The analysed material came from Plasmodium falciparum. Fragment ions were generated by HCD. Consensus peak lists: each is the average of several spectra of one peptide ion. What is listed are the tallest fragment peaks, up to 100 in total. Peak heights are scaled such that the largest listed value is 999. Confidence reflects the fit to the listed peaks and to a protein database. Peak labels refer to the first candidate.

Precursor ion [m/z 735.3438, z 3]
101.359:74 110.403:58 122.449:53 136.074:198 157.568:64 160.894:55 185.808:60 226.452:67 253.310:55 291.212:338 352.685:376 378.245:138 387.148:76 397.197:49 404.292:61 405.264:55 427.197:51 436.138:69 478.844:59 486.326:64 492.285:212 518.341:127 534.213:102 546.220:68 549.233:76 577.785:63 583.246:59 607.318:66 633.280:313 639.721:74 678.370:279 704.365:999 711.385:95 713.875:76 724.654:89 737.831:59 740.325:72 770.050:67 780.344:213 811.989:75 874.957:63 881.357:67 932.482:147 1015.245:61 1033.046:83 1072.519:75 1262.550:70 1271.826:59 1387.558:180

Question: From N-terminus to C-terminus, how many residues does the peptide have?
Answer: The peptide has 16 residues.

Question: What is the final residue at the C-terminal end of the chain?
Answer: K = lysine.

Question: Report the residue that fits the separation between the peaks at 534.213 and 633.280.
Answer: A residue mass of 99.068, that of valine (V), matches the observed gap of 99.067.

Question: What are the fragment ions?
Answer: y1 (291.212), y2 (405.264), y3 (492.285), y4 (607.318), y5 (704.365), y5^2 (352.685), y7 (932.482), b3 (534.213), b4 (633.280), b5 (780.344), b10 (1387.558), imm(Y) (136.074)

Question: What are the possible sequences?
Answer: [iTRAQ4plex]-DNC[Carbamidomethyl]VFTNNYDIPDSNK[iTRAQ4plex] (prob. 99%)